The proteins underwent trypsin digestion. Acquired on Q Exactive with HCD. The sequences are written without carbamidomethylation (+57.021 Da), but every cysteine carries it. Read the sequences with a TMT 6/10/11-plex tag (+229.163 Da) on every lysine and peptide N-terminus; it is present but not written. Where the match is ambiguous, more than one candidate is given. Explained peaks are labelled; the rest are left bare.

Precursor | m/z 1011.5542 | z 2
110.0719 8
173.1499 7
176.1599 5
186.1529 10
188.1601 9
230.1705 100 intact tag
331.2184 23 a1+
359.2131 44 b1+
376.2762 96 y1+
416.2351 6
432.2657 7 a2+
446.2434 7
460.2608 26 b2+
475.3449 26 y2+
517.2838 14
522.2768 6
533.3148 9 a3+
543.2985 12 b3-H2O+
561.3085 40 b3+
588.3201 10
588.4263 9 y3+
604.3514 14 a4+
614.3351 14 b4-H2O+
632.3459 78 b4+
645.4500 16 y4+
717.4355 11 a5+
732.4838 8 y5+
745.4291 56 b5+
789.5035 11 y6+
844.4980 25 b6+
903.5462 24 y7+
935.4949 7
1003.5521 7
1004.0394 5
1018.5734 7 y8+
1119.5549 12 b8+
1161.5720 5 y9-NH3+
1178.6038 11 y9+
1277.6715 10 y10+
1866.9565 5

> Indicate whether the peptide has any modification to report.
No, nothing to report.

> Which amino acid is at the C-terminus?
Lysine, K.

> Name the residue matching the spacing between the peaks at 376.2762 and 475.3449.
It works out to 99.0687, which fits valine (V) (residue mass 99.0684).

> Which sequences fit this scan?
ETTALVCDNGSGLVK (0.99)

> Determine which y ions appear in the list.
y1, y2, y3, y4, y5, y6, y7, y8, y9 and y10.

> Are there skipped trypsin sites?
Zero missed sites.

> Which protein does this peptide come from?
Actin, alpha skeletal muscle (Acta1, P68134), residues 6 to 20; number of other genes with the same peptide: 1.

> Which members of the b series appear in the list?
b1, b2, b3, b4, b5, b6 and b8.